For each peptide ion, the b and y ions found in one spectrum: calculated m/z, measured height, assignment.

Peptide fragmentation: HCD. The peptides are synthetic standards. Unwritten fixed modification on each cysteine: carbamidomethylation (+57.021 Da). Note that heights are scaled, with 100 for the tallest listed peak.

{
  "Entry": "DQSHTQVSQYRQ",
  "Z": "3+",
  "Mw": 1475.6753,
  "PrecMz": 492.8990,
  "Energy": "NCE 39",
  "peak_mz": [147.076, 233.624, 244.093, 285.119, 303.178, 331.125, 341.169, 349.149, 466.241, 468.184, 569.231, 573.786, 594.299, 617.302, 681.331, 697.290, 780.400, 796.358, 908.458, 1009.506],
  "height": [13, 1, 20, 6, 16, 1, 1, 5, 79, 11, 20, 2, 56, 3, 100, 24, 18, 4, 8, 13],
  "ann": ["y1", "y3^2", "b2", "b5^2", "y2", "b3", "y5^2", "b6^2", "y3", "b4", "b5", "y9^2", "y4", "y10^2", "y5", "b6", "y6", "b7", "y7", "y8"]
}

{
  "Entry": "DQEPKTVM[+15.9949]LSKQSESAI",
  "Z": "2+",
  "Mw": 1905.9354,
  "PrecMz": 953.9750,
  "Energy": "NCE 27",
  "peak_mz": [244.093, 373.135, 634.304, 699.331, 701.356, 744.872, 762.399, 767.911, 798.399, 809.393, 832.432, 849.431, 852.909, 888.428, 896.461, 962.515, 1058.519, 1109.551, 1145.551, 1208.619, 1273.646, 1309.667],
  "height": [30, 22, 7, 7, 15, 7, 11, 100, 19, 30, 15, 15, 22, 48, 41, 7, 11, 11, 11, 7, 7, 7],
  "ann": ["b2", "b3", "y6", "b6", "b12^2", "b13^2", "y7", "y14^2", "b7", "b14^2", "y15^2", "y8", "b15^2", "b16^2", "y16^2", "y9", "b9", "y10", "b10", "y11", "b11", "y12"]
}

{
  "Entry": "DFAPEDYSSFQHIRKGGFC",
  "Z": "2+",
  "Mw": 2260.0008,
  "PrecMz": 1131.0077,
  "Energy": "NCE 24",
  "peak_mz": [793.880, 964.441, 999.960, 1041.987, 1073.494],
  "height": [33, 100, 33, 17, 67],
  "ann": ["y13^2", "y16^2", "y17^2", "b18^2", "y18^2"]
}

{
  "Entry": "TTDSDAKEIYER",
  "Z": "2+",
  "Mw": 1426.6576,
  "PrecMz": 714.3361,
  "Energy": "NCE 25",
  "peak_mz": [175.119, 203.103, 318.130, 405.162, 454.745, 467.225, 512.259, 520.189, 555.775, 580.309, 591.226, 613.288, 663.812, 709.352, 719.321, 837.446, 848.363, 908.484, 961.447, 1023.511, 1110.543, 1225.570, 1253.553],
  "height": [17, 30, 17, 5, 9, 36, 6, 28, 74, 33, 17, 100, 39, 71, 7, 41, 23, 48, 18, 23, 20, 49, 6],
  "ann": ["y1", "b2", "b3", "b4", "y7^2", "y3", "y8^2", "b5", "y9^2", "y4", "b6", "y10^2", "y11^2", "y5", "b7", "y6", "b8", "y7", "b9", "y8", "y9", "y10", "b11"]
}

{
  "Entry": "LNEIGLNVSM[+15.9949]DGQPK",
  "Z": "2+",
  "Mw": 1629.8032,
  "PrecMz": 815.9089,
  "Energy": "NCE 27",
  "peak_mz": [147.113, 228.134, 244.166, 357.177, 429.246, 470.261, 527.282, 544.273, 637.824, 640.366, 691.308, 702.345, 754.409, 759.367, 778.340, 853.478, 877.408, 991.451, 1104.535, 1161.557, 1274.641, 1387.652, 1403.683],
  "height": [4, 29, 36, 89, 12, 17, 11, 7, 8, 6, 7, 8, 4, 4, 54, 10, 26, 54, 17, 100, 26, 8, 6],
  "ann": ["y1", "b2", "y2", "b3", "y4", "b4", "b5", "y5", "y12^2", "b6", "y6", "y13^2", "b7", "y14^2", "y7", "b8", "y8", "y9", "y10", "y11", "y12", "b13", "y13"]
}

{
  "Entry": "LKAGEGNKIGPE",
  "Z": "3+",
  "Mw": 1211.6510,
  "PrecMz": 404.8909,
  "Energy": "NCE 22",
  "peak_mz": [148.060, 242.186, 245.113, 250.147, 278.658, 302.135, 313.223, 329.182, 335.680, 357.693, 399.727, 415.219, 450.725, 456.269, 484.780, 486.243, 499.287, 533.306, 543.314, 550.291, 556.309, 657.357, 670.352, 714.378, 798.447],
  "height": [25, 22, 47, 8, 5, 49, 2, 8, 7, 10, 7, 22, 3, 24, 63, 22, 14, 15, 46, 100, 10, 24, 15, 27, 10],
  "ann": ["y1", "b2", "y2", "b5^2", "b6^2", "y3", "b3", "y6^2", "b7^2", "y7^2", "b8^2", "y4", "y9^2", "b9^2", "b10^2", "y10^2", "b5", "b11^2", "y5", "y11^2", "b6", "y6", "b7", "y7", "b8"]
}

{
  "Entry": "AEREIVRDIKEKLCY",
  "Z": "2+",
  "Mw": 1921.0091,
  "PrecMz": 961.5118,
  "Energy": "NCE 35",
  "peak_mz": [201.087, 342.112, 357.188, 455.196, 485.259, 486.231, 583.291, 599.315, 605.849, 662.358, 670.370, 698.383, 712.333, 734.418, 790.960, 840.428, 854.484, 861.472, 870.975, 953.512, 969.511, 1082.595, 1323.709, 1339.733, 1436.793, 1565.836],
  "height": [9, 31, 29, 9, 29, 20, 37, 9, 37, 17, 49, 11, 14, 83, 46, 14, 11, 51, 31, 100, 34, 14, 14, 14, 14, 11],
  "ann": ["b2", "y2", "b3", "y3", "b8^2", "b4", "y4", "b5", "b10^2", "y10^2", "b11^2", "b6", "y5", "b12^2", "b13^2", "y6", "b7", "y13^2", "b14^2", "y7", "b8", "b9", "y10", "b11", "y11", "y12"]
}